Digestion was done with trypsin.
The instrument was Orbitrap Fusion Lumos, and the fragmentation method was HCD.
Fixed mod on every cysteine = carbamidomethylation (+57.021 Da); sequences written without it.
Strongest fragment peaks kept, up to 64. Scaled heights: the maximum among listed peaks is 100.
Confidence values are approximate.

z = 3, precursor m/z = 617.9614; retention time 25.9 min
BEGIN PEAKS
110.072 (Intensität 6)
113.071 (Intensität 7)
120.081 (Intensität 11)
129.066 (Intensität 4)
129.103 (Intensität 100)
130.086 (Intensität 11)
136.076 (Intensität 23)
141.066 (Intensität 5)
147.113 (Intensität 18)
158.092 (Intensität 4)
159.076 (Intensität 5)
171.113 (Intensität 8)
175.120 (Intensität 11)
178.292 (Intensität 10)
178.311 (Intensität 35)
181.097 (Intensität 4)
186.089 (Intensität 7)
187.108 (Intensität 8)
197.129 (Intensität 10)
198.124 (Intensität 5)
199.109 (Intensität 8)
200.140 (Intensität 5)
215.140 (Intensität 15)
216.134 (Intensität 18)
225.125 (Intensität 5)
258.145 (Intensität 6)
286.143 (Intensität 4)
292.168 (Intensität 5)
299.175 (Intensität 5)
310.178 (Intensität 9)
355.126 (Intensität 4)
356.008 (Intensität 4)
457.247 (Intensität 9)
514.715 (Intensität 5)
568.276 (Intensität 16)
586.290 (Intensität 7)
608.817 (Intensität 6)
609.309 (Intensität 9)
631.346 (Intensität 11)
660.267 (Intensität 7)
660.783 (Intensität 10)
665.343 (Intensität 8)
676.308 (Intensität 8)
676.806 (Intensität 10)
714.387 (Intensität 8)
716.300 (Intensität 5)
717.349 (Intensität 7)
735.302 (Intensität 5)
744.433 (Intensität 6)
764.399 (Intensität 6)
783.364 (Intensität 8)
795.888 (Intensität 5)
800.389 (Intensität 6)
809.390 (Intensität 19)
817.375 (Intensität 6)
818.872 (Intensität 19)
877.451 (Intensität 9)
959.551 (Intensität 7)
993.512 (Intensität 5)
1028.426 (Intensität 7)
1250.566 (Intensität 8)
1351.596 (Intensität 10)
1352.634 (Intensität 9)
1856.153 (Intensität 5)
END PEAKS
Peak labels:
y1+: 147.113
y2+: 310.178
y3+: 457.247
y4+: 586.290
y5+: 714.387
y6+: 877.451
y8++: 568.276
y9+: 1250.566
y10+: 1351.596
y10++: 676.308
y12++: 783.364
y13++: 818.872
b2+: 216.134
b7+: 717.349
y1-H2O+: 129.103
y1-NH3+: 130.086
y2-H2O+: 292.168
b2-H2O+: 198.124
b2-NH3+: 199.109
ADV internal: 286.143
immonium F: 120.081
immonium Y: 136.076
y10++ iso1: 676.806
Hits:
#1 SKADVTDEEYKEFYK (99%)
Elemental formula: C83H122N18O30; Monoisotopic mass: 1850.8574 Da; Precursor error: +2.7 ppm; Cleavages seen: 11 of 14; Neutral mass: 1850.862 Da